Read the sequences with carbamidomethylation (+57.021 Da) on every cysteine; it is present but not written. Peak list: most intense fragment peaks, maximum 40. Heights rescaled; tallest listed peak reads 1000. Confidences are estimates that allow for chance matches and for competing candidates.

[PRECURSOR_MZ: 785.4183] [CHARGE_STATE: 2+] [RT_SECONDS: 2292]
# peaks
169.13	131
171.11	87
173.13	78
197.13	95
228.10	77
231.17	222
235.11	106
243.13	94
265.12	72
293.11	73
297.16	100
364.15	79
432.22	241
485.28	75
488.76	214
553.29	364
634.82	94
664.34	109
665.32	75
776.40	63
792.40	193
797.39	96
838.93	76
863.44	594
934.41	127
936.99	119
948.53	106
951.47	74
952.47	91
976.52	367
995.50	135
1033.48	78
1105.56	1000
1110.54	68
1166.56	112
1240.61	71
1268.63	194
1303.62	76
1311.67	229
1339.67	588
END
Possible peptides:
- TRYSGVGAAIEYAVL [secure]
Modified residues: none | Molecular formula: C71H112N18O22 | Calculated monoisotopic mass: 1568.8199 Da | Precursor mass error: +1.4 ppm | Bonds covered: 7 of 14 | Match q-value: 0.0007 | Observed mass: 1568.822 Da | Termini: one end was not made by the enzyme | Order not fixed by the main ion series: T1-V6, G7-A8, V14-L15
Peak assignments: 231.17 (y2 +VL), 664.34 (b6), 792.40 (b8 +GA), 863.44 (b9 +A), 432.22 (b9²⁺), 976.52 (b10 +I), 488.76 (b10²⁺), 1105.56 (b11 +E), 553.29 (b11²⁺), 1268.63 (b12 +Y), 634.82 (b12²⁺), 1339.67 (b13 +A), 948.53 (a10), 1311.67 (a13), 171.11 (AV internal), 235.11 (YA internal), 243.13 (IE internal), 265.12 (EY-CO internal), 293.11 (EY internal), 364.15 (EYA internal)

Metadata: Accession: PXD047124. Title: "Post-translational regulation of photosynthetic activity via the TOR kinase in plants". Biological source: Nicotiana benthamiana. Sample conditions: material: leaf; treatment: AZD-8055 (TOR inhibitor); dose: 10 µM. Protease used: trypsin. Data were collected with HCD fragmentation on Q Exactive.